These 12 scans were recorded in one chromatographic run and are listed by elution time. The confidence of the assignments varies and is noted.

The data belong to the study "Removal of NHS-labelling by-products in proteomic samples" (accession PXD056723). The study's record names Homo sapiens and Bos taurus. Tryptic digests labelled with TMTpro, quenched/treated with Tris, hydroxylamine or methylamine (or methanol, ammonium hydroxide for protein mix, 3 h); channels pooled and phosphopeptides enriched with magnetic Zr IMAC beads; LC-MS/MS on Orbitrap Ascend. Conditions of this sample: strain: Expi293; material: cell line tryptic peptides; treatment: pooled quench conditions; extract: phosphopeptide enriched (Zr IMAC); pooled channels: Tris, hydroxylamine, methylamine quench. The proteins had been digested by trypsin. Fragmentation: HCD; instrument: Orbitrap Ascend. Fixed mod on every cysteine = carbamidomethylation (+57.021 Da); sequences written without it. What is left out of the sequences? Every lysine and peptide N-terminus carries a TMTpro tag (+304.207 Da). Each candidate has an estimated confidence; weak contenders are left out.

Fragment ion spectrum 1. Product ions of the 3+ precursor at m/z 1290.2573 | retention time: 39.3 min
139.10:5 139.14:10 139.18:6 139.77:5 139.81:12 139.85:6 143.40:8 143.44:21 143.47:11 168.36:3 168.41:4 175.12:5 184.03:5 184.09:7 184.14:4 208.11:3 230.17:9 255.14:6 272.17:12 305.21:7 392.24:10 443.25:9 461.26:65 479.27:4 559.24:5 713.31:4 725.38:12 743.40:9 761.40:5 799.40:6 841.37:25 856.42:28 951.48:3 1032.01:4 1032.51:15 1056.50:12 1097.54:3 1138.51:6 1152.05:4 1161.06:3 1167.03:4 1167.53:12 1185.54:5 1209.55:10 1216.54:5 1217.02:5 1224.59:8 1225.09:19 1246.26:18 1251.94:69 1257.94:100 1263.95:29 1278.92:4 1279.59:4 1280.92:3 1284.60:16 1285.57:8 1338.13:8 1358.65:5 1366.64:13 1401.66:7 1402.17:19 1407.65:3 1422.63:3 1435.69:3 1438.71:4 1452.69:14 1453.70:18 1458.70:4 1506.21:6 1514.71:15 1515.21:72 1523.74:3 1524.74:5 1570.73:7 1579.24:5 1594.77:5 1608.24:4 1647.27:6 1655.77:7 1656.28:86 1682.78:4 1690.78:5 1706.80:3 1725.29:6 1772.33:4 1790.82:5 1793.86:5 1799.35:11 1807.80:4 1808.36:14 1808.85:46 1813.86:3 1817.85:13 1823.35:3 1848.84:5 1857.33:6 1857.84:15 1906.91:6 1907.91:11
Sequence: SS[Phospho]PGQPEAGPEGAQERPSQAAPAVEAEGPGSSQAPR, very strong, 98%
Labelled peaks: 175.12 (y1); 255.14 (y2-NH3); 272.17 (y2); 305.21 (tag ion); 392.24 (b1); 461.26 (b2-H3PO4); 559.24 (b2); 713.31 (b4); 743.40 (b5-H3PO4); 799.40 (y8); 841.37 (b5); 856.42 (y9); 1032.01 (y21++); 1056.50 (y11); 1097.54 (b9-H3PO4); 1138.51 (b8); 1152.05 (y23-NH3++); 1167.53 (y12-H2O); 1185.54 (y12); 1224.59 (y25++); 1225.09 (y25++ isotope); 1284.60 (y13); 1401.66 (y29++); 1402.17 (y29++ isotope); 1435.69 (y15-NH3); 1452.69 (y15); 1453.70 (y15 isotope); 1506.21 (y31-NH3++); 1514.71 (y31++); 1523.74 (y16); 1524.74 (y16 isotope); 1594.77 (y17); 1647.27 (b31-H2O++); 1655.77 (y34++); 1690.78 (b32-H2O++); 1790.82 (b34-NH3++); 1906.91 (y20); 1907.91 (y20 isotope)

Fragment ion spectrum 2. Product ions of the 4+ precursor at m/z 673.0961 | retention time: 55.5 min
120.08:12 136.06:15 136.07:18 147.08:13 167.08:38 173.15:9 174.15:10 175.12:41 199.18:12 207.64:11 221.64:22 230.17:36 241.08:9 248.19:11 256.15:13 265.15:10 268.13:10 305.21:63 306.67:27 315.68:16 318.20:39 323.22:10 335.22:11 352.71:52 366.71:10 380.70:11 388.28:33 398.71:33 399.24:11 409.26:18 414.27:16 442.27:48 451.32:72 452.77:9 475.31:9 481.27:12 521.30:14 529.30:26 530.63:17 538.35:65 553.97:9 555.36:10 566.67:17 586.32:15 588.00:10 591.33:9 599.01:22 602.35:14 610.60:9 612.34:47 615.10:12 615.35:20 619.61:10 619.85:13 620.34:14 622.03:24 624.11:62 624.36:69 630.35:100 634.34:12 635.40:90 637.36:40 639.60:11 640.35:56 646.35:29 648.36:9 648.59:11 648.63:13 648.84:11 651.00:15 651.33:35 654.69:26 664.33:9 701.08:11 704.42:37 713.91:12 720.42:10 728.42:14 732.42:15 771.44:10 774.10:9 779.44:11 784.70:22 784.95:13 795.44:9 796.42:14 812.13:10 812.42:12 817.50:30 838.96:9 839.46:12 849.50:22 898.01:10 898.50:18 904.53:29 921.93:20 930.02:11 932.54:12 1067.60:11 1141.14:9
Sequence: HSTPS[Phospho]PTKYSLS[Phospho]PSK, strong, 95%
Labelled peaks: 136.07 (Imm-Y); 221.64 (b1++); 256.15 (b2-H2O++); 265.15 (b2++); 305.21 (tag ion); 306.67 (b3-H2O++); 315.68 (b3++); 318.20 (y3++); 352.71 (y4-H3PO4++); 398.71 (b5-H3PO4++); 409.26 (y5-H3PO4++); 414.27 (a1); 442.27 (b1); 451.32 (y1); 452.77 (y6-H3PO4++); 529.30 (b2); 538.35 (y2); 602.35 (a3); 612.34 (b3-H2O); 630.35 (b3); 635.40 (y3); 704.42 (y4-H3PO4); 713.91 (b8-H3PO4++); 795.44 (b9-H3PO4++); 796.42 (b5-H3PO4); 817.50 (y5-H3PO4); 838.96 (b10-H3PO4++); 839.46 (b10-H3PO4++ isotope); 849.50 (y10-H3PO4++); 904.53 (y6-H3PO4); 1067.60 (y7-H3PO4)

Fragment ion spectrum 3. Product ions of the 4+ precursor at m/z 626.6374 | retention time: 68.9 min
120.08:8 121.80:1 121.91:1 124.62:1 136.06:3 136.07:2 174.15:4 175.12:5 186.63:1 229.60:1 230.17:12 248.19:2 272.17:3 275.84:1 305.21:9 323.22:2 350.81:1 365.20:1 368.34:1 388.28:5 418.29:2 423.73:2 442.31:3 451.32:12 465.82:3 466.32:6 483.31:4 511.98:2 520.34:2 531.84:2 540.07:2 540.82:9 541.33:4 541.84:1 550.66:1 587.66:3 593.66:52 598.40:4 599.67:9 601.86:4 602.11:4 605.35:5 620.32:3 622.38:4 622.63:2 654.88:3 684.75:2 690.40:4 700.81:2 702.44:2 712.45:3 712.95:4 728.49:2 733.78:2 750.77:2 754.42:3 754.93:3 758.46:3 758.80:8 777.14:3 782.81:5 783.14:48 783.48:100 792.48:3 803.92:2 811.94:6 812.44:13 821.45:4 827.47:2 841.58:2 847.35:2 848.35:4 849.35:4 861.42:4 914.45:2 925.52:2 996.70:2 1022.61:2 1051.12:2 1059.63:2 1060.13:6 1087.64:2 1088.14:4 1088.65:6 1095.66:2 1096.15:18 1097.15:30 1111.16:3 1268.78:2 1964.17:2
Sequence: LKDDEVAQLKK, strong, 90%
Labelled peaks: 305.21 (tag ion); 418.29 (b1); 442.31 (y2++); 451.32 (y1); 483.31 (b3++); 540.82 (b4++); 598.40 (y5++); 605.35 (b5++); 622.38 (prec-NH3++++); 622.63 (prec-NH3++++ isotope); 654.88 (b6++); 690.40 (b7++); 712.45 (y7++); 712.95 (y7++ isotope); 754.42 (b8++); 754.93 (b8++ isotope); 996.70 (y3)

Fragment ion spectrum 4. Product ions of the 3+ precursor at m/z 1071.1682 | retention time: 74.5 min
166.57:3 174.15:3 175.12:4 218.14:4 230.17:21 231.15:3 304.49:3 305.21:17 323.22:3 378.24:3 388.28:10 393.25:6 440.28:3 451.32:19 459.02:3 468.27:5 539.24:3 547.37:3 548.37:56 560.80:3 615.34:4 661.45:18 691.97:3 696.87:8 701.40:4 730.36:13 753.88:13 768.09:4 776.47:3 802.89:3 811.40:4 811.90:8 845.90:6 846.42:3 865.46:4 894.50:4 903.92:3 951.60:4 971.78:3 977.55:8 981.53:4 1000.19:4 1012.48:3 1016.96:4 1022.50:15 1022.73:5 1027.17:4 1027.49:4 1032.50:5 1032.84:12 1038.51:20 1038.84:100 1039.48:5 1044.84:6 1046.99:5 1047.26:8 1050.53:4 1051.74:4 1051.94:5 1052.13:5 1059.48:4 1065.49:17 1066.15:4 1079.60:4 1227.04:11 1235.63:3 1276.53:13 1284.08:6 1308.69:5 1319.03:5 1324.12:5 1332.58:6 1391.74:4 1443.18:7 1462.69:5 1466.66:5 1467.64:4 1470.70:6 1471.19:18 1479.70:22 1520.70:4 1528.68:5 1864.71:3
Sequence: YFDNKDDDS[Phospho]DTETSNDLPK, strong, 95%
Labelled peaks: 305.21 (tag ion); 440.28 (a1); 451.32 (y1); 468.27 (b1); 548.37 (y2); 615.34 (b2); 661.45 (y3); 730.36 (b3); 753.88 (b7++); 776.47 (y4); 802.89 (b8-NH3++); 811.40 (b8++); 811.90 (b8++ isotope); 845.90 (b9-H3PO4++); 977.55 (y6); 1038.51 (prec-H3PO4+++); 1065.49 (prec-NH3+++); 1227.04 (b16-H3PO4++); 1308.69 (y9); 1332.58 (b17++); 1391.74 (b6)

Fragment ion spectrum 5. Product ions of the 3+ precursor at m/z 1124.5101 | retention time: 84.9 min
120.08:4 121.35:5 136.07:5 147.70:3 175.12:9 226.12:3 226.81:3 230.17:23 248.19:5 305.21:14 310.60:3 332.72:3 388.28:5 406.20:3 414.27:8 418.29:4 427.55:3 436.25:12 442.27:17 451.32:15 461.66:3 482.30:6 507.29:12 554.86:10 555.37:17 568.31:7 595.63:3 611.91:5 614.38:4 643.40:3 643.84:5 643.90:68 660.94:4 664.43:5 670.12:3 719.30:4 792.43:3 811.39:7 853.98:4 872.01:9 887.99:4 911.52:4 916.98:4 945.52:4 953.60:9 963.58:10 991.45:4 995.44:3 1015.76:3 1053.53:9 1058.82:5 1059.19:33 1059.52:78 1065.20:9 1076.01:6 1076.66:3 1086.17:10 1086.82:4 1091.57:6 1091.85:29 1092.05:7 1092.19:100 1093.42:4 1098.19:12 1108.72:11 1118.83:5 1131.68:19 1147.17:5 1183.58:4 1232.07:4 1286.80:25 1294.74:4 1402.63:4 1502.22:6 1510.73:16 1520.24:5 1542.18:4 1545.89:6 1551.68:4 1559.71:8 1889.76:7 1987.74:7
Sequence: HGS[Phospho]GADS[Phospho]DYENTQSGDPLLGLEGKR, weak, 50%; or HGS[Phospho]GADSDY[Phospho]ENTQSGDPLLGLEGKR, weak, 40%
Labelled peaks, taking the likeliest candidate: 136.07 (Imm-Y); 175.12 (y1); 305.21 (tag ion); 332.72 (y3++); 406.20 (b6-H3PO4++); 414.27 (a1); 442.27 (b1); 482.30 (y6++); 568.31 (b3-H3PO4); 643.90 (y9++); 664.43 (y3); 811.39 (b6-H3PO4); 887.99 (y14++); 963.58 (y6); 1076.66 (y7); 1091.85 (prec-H3PO4+++); 1092.19 (prec-H3PO4+++ isotope); 1093.42 (b8-H3PO4); 1118.83 (prec-NH3+++); 1232.07 (y19++); 1286.80 (y9); 1545.89 (y12); 1987.74 (b16-H3PO4)

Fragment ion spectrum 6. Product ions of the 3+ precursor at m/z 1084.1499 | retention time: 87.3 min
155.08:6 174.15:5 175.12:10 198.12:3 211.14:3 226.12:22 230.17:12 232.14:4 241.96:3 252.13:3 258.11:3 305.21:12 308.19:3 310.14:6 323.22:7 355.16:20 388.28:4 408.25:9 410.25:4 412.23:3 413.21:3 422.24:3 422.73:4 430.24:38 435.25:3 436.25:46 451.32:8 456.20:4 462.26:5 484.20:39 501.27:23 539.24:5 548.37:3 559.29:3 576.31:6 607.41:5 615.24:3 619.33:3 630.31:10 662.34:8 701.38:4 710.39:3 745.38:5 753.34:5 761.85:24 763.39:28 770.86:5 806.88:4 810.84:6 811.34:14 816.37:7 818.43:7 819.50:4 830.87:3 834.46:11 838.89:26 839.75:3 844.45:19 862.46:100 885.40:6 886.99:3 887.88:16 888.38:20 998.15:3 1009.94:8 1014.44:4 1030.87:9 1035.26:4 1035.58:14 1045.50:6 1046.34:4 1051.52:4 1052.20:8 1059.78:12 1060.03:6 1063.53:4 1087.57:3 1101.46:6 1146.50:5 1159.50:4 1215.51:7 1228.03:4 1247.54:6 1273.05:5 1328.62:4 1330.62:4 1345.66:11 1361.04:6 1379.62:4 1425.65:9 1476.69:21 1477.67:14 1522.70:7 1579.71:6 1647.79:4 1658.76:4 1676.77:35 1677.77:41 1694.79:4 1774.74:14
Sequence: MPETVPQEEMPGPPLNSES[Phospho]GEEAPTGR, strong, 95%
Labelled peaks: 155.08 (int. PG); 175.12 (y1); 198.12 (int. PQ-CO); 211.14 (int. PL); 226.12 (int. PQ); 232.14 (y2); 252.13 (int. PGP); 258.11 (int. QE); 305.21 (tag ion); 308.19 (int. PPL); 355.16 (int. PQE); 408.25 (a1); 412.23 (y4-H2O); 413.21 (y4-NH3); 422.24 (int. PPLN); 430.24 (y4); 436.25 (b1); 462.26 (int. PGPPL); 484.20 (int. PQEE); 501.27 (y5); 576.31 (int. PGPPLN); 615.24 (int. PQEEM); 630.31 (y6); 662.34 (b3); 745.38 (b4-H2O); 761.85 (y15-H3PO4++); 763.39 (b4); 810.84 (y15++); 816.37 (y8); 834.46 (a5); 838.89 (y17-H3PO4++); 844.45 (b5-H2O); 862.46 (b5); 885.40 (y9-H3PO4); 887.88 (y17++); 888.38 (y17++ isotope); 1014.44 (y10-H3PO4); 1087.57 (b7); 1101.46 (y11-H3PO4); 1215.51 (y12-H3PO4); 1328.62 (b9-NH3); 1345.66 (b9); 1425.65 (y14-H3PO4); 1476.69 (b10); 1522.70 (y15-H3PO4); 1579.71 (y16-H3PO4); 1676.77 (y17-H3PO4); 1677.77 (y17-H3PO4 isotope); 1774.74 (y17)

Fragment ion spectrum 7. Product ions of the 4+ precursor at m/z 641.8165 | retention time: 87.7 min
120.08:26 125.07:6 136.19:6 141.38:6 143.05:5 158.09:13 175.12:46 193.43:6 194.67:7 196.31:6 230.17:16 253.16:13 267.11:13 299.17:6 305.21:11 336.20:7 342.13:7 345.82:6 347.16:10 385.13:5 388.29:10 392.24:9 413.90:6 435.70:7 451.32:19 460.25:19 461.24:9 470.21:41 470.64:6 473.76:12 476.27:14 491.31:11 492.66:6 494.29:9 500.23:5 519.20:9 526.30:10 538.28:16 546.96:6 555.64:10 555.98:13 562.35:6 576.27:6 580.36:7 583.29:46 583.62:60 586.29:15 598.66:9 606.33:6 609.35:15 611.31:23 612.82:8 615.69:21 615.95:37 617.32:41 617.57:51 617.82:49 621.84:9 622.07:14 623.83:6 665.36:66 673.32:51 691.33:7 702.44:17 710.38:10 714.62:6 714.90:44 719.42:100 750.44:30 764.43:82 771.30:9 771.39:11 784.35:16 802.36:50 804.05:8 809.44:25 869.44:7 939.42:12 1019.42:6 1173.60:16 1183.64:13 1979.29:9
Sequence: SVIDLRPEDVVHESGS[Phospho]LGDR, strong, 95%
Labelled peaks: 158.09 (y1-NH3); 175.12 (y1); 267.11 (int. HE); 305.21 (tag ion); 336.20 (int. VVH); 342.13 (int. PED); 347.16 (y3); 392.24 (b1); 460.25 (y4); 470.21 (y9-H3PO4++); 491.31 (b2); 519.20 (y9++); 555.64 (b12+++); 555.98 (b12+++ isotope); 586.29 (y6-H3PO4); 598.66 (b13+++); 615.95 (y16+++); 617.32 (prec-H3PO4++++); 617.57 (prec-H3PO4++++ isotope); 617.82 (prec-H3PO4++++ 2nd isotope); 665.36 (b9++); 673.32 (y7-H3PO4); 714.90 (b10++); 719.42 (b4); 764.43 (b11++); 771.30 (y7); 802.36 (y8-H3PO4); 939.42 (y9-H3PO4)

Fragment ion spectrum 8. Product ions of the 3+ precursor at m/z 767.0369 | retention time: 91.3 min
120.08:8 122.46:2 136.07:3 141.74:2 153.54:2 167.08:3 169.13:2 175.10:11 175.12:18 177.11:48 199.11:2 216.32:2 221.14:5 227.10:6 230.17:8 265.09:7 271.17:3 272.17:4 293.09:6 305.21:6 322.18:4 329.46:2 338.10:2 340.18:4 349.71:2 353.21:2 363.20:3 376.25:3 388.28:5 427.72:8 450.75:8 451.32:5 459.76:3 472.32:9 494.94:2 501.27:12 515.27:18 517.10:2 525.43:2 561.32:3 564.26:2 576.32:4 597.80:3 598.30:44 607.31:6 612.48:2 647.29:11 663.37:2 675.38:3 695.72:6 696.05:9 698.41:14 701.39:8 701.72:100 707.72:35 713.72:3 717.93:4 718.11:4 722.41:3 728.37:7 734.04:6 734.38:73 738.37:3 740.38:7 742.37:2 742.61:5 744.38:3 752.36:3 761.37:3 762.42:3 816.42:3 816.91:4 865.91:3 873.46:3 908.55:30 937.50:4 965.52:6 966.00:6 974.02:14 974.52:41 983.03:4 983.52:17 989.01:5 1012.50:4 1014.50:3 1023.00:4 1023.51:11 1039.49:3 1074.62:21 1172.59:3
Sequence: AAGGNS[Phospho]REPS[Phospho]PLPELALR, very strong, 99%
Labelled peaks: 175.12 (y1); 271.17 (y2-NH3); 305.21 (tag ion); 340.18 (int. LPE); 349.71 (y6++); 376.25 (b1); 450.75 (b7-H3PO4++); 472.32 (y4); 515.27 (b8-H3PO4++); 564.26 (b8++); 647.29 (b10-H3PO4++); 698.41 (y6); 734.38 (prec-H3PO4+++); 744.38 (b6-H3PO4); 752.36 (b12-H3PO4++); 761.37 (prec-NH3+++); 908.55 (y8); 1074.62 (y10-H3PO4); 1172.59 (y10)

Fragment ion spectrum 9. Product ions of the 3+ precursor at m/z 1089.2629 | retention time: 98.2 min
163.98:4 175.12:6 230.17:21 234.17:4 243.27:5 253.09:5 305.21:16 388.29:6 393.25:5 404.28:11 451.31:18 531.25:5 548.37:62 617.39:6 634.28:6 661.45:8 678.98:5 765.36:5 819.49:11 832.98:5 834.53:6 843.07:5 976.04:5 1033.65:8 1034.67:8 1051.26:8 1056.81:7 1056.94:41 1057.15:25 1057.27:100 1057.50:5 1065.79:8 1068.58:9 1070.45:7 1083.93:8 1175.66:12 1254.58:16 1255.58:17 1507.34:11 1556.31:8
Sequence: VNVTTLQDGKGTGS[Phospho]ADSIATLPK, weak, 60%; or VNVTTLQDGKGT[Phospho]GSADSIATLPK, very weak, 20%; or something else, very weak, 20%
Labelled peaks, taking the likeliest candidate: 305.21 (tag ion); 404.28 (b1); 451.31 (y1); 548.37 (y2); 617.39 (b3); 661.45 (y3); 819.49 (b5); 832.98 (b10++); 1033.65 (y7); 1175.66 (b8)

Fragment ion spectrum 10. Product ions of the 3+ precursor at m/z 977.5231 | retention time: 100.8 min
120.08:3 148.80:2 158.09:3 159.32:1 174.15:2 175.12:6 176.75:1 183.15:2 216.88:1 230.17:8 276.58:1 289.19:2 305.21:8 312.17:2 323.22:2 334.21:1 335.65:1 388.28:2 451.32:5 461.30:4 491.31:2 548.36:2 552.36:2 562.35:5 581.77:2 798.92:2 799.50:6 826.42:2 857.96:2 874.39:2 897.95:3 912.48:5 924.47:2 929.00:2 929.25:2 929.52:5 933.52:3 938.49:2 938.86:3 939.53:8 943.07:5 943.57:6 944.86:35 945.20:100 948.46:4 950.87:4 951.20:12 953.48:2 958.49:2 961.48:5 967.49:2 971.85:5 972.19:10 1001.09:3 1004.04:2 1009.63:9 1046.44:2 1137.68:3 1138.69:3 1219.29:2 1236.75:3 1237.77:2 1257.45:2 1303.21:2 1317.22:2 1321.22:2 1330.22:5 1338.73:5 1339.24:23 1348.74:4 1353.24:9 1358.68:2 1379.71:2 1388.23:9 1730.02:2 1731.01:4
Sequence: SRS[Phospho]ESDSEKVQPLPISTIIR, very weak, 30%; or S[Phospho]RSESDSEKVQPLPISTIIR, very weak, 30%; or SRSES[Phospho]DSEKVQPLPISTIIR, very weak, 30%
Labelled peaks, taking the likeliest candidate: 158.09 (y1-NH3); 175.12 (y1); 305.21 (tag ion); 798.92 (b9-H3PO4++); 799.50 (y7); 912.48 (b11-H3PO4++); 943.07 (y14++); 943.57 (y14++ isotope); 944.86 (prec-H3PO4+++); 945.20 (prec-H3PO4+++ isotope); 948.46 (b6-H3PO4); 961.48 (b11++); 971.85 (prec-NH3+++); 972.19 (prec-NH3+++ isotope); 1009.63 (y9); 1046.44 (b6); 1137.68 (y10); 1236.75 (y11)

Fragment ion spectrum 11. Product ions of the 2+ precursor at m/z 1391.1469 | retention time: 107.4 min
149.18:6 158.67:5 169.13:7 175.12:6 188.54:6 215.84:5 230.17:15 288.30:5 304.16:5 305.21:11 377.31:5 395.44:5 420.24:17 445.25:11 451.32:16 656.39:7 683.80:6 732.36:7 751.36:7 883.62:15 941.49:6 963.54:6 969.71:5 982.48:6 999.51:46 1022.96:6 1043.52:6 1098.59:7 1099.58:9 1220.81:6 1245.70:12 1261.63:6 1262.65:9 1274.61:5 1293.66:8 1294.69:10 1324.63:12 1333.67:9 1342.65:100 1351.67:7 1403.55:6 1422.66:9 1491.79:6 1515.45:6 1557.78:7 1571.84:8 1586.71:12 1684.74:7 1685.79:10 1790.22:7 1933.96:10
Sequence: DFS[Phospho]DEEQSVVYVPGISAEGNVR, strong, 85%; or DFSDEEQS[Phospho]VVYVPGISAEGNVR, very weak, 5%
Labelled peaks, taking the likeliest candidate: 175.12 (y1); 305.21 (tag ion); 420.24 (b1); 445.25 (y4); 732.36 (y7); 751.36 (b4-H3PO4); 982.48 (y10-NH3); 999.51 (y10); 1098.59 (y11); 1261.63 (y12); 1262.65 (y12 isotope); 1403.55 (b9-H2O); 1422.66 (b10-H3PO4)

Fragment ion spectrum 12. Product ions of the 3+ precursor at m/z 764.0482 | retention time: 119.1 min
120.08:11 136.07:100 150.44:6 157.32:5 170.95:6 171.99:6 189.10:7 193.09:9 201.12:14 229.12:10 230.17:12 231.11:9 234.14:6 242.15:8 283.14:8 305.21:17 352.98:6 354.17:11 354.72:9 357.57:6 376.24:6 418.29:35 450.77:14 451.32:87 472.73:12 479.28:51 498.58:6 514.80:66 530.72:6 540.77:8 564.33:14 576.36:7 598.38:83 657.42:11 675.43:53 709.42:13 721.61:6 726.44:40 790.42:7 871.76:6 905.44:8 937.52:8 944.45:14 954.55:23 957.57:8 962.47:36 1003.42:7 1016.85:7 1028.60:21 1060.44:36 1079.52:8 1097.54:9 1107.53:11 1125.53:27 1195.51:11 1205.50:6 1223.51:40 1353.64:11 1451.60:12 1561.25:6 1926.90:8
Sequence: LSS[Phospho]TDDGYIDLQFK, weak, 45%; or LS[Phospho]STDDGYIDLQFK, very weak, 35%; or LSST[Phospho]DDGYIDLQFK, very weak, 15%
Labelled peaks, taking the likeliest candidate: 120.08 (Imm-F); 136.07 (Imm-Y); 201.12 (int. ID-CO); 229.12 (int. ID); 242.15 (int. LQ); 305.21 (tag ion); 418.29 (b1); 451.32 (y1); 598.38 (y2); 709.42 (y3-NH3); 726.44 (y3); 790.42 (b5-H3PO4); 905.44 (b6-H3PO4); 937.52 (y5-NH3); 954.55 (y5); 962.47 (b7-H3PO4); 1003.42 (b6); 1060.44 (b7); 1125.53 (b8-H3PO4); 1195.51 (a8); 1205.50 (b8-H2O); 1223.51 (b8); 1353.64 (b10-H3PO4); 1451.60 (b10)